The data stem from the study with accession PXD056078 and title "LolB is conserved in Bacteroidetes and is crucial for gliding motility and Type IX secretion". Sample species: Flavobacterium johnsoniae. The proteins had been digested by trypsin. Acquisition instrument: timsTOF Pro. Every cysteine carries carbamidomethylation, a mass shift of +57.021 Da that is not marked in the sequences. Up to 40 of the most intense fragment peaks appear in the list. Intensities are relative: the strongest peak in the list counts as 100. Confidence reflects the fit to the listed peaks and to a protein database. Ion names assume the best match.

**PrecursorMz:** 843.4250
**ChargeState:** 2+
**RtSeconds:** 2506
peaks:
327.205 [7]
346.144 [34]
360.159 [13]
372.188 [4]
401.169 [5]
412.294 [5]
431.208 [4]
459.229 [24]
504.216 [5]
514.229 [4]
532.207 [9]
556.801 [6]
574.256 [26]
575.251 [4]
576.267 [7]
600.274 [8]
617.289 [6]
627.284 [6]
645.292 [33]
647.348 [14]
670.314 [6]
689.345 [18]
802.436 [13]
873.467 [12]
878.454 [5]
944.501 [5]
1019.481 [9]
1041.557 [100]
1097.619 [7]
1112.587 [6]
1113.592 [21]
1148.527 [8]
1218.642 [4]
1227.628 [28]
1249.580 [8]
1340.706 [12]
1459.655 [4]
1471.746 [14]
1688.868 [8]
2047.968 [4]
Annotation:
689.345	y6
802.436	y7 +I
873.467	y8 +A
944.501	y9 +A
1041.557	y10 +P
1112.587	y11 +A
556.801	y11++
1227.628	y12 +D
1340.706	y13 +I
1471.746	y14 +M
346.144	b3 +DVM
459.229	b4 +I
574.256	b5 +D
645.292	b6 +A
627.284	b6-H2O
360.159	int(MID)
Proposed peptide: DVMIDAPAAIDDAQLK 99%
Modifications: none | Formula: C72H120N18O26S | Precursor error: +0.7 ppm | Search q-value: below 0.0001 | Neutral mass: 1684.835 Da